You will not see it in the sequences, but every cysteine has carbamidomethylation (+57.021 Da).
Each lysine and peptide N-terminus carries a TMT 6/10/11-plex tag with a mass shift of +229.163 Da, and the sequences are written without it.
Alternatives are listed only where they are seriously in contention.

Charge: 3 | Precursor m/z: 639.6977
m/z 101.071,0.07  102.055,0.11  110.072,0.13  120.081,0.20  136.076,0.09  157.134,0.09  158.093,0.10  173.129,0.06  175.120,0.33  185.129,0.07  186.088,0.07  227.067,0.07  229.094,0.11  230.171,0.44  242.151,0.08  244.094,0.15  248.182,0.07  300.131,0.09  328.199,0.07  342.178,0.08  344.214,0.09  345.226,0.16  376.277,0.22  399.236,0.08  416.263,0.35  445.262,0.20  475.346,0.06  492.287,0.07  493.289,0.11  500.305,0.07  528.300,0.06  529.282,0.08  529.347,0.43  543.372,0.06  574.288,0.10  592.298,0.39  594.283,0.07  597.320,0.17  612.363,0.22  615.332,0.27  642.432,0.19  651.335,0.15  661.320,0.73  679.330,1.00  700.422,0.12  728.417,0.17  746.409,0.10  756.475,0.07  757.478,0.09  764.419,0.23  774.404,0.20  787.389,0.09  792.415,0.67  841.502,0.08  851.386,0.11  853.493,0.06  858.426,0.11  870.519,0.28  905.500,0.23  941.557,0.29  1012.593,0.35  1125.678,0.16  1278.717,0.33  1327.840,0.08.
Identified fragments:
internal LA-CO: 157.134
y1-NH3: 158.093
y1: 175.120
internal LA: 185.129
internal AN: 186.088
internal NN: 229.094
intact tag: 230.171
internal LAG: 242.151
internal ANN: 300.131
y3-NH3: 328.199
internal NNL: 342.178
b1: 344.214
y3: 345.226
y4-NH3: 399.236
y4: 416.263
b2: 445.262
b3-CH4SO: 528.300
y5: 529.347
b3-H2O: 574.288
b3: 592.298
b4-CH4SO: 615.332
y6: 642.432
a4: 651.335
b4-H2O: 661.320
b4: 679.330
b5-CH4SO: 728.417
y7: 756.475
a5: 764.419
b5-H2O: 774.404
b5: 792.415
b6-CH4SO: 841.502
y8-NH3: 853.493
y8: 870.519
b6: 905.500
y9: 941.557
y10: 1012.593
y11: 1125.678
Assignment: NTM[Oxidation]SLLAANNLLAGLR
Reliability: 0.99
Runners-up: none close
Mods: oxidation on M3; Calculated mass: 1916.0716 Da; Error: -0.2 ppm; Backbone bonds with an ion: 14 of 15; From protein: Glyoxylate reductase/hydroxypyruvate reductase (GRHPR, Q9UBQ7); Measured neutral mass: 1916.071 Da; Order not shown by the fragments: G14-L15

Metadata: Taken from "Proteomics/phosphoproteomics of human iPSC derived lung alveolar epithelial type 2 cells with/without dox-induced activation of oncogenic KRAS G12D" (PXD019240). Material from Homo sapiens was analysed. The sample: strain: iPSC line with NKX2-1 GFP and SFTPC tdTomato reporters; material: iPSC-derived alveolar epithelial type 2 cells; genotype: doxycycline-inducible KRAS G12D in AAVS1; extract: whole proteome; tmt mix: doxycycline vs vehicle. Digested with trypsin. Spectrometer: Q Exactive HF-X. Note that fragments of known charge are reported as if singly charged.